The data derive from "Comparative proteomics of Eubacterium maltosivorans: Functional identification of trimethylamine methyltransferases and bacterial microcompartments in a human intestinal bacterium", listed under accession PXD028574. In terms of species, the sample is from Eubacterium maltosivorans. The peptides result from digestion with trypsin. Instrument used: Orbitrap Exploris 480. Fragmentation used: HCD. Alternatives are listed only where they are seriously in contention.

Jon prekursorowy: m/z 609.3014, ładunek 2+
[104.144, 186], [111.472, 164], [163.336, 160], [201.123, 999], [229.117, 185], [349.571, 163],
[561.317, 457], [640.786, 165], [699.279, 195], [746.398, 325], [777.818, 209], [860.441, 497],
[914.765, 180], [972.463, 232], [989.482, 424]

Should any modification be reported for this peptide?
No.

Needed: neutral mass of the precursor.
Applying (m/z − 1.00728) × 2 yields 1216.588 Da.

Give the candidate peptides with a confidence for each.
DIENGQCVLAR, probability 0.99

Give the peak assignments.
{"201.123": "a2", "229.117": "b2", "561.317": "y5", "746.398": "y7", "860.441": "y8", "989.482": "y9"}

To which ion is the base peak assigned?
That peak, m/z 201.123, is a2: the first 2 residues (DI), charge 1+, minus CO.